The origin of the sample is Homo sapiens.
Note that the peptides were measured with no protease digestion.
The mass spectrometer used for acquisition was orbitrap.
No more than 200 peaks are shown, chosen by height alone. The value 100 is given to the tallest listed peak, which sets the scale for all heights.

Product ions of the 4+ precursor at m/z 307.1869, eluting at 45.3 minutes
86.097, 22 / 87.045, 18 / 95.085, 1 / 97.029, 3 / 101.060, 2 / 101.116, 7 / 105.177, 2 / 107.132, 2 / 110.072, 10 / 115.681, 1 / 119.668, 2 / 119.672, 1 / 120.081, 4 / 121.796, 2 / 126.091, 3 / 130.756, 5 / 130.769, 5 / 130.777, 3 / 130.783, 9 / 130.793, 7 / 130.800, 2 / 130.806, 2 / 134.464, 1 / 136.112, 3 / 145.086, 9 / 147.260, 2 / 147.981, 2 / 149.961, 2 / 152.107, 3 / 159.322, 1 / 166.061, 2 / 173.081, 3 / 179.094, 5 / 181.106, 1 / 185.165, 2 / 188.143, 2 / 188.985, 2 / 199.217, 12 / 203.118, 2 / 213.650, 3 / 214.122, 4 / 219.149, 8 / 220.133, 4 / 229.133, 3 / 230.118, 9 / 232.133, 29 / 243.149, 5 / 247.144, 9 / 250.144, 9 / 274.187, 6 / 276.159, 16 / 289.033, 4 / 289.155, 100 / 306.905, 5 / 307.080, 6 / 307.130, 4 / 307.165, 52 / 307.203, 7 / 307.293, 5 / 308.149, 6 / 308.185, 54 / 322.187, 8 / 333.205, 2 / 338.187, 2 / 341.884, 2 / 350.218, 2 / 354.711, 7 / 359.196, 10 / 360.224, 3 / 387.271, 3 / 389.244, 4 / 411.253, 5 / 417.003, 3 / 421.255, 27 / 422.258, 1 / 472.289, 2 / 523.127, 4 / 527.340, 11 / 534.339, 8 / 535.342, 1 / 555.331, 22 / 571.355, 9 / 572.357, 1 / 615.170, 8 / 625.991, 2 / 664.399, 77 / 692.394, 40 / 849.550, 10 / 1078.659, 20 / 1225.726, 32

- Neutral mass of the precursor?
  In daltons, 1224.718, from (m/z − 1.00728) × 4.

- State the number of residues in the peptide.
  Residues: 9.

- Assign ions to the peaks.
  322.19 is y2, 421.26 is y3, 534.34 is y4, 213.65 is b3++, 555.33 is b4, 692.39 is b5, 338.19 is b5-NH3++, 527.34 is a4, 664.40 is a5, 1225.73 is precursor, 350.22 is HLV internal, 86.10 is Imm-L/I, 110.07 is Imm-H, 120.08 is Imm-F, 422.26 is y3 13C, 535.34 is y4 13C

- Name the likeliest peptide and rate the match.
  {"RLREHLVRF": "99%"}

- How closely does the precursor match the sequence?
  The theoretical value, m/z 307.1874, yields a relative error of -1.5 ppm.